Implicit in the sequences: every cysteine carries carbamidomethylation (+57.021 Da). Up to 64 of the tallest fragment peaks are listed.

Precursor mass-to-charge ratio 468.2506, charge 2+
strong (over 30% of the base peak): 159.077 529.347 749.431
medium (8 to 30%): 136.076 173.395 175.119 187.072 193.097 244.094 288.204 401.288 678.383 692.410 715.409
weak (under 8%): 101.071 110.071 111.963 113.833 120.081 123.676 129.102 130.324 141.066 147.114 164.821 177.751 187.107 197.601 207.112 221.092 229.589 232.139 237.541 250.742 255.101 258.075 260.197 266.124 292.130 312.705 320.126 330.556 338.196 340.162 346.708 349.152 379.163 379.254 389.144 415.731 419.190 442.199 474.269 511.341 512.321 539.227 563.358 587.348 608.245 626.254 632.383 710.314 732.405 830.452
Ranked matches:
1) DAGYQLIR: 0.99
Mods: none | Formula: C41H66N12O13 | Mass error: -0.6 ppm | Intensity explained: 74% | Bonds covered: 6 of 7 | Source protein: Acetyltransferase Pat (FEAC_21050, A0A0D8FS62) | Position in protein: 152-159 | Organism: Ferrimicrobium acidiphilum
Explained peaks: y1 at 175.119; y2 at 288.204; y3 at 401.288; y4 at 529.347; y5 at 692.410; y5^2 at 346.708; y6 at 749.431; b2 at 187.072; b3 at 244.094; y4-NH3 at 512.321; y5-NH3^2 at 338.196; y6-NH3 at 732.405; b4-H2O at 389.144; a2 at 159.077; internal GY-CO at 193.097; internal GY at 221.092; internal YQ at 292.130; internal GYQ at 349.152; imm. Q at 101.071; imm. Y at 136.076

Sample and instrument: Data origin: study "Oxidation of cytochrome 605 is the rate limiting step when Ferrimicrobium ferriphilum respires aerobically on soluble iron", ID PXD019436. The specimen is from Ferrimicrobium acidiphilum DSM 19497. The digest was prepared with trypsin. Spectra were recorded on Orbitrap Fusion using HCD fragmentation.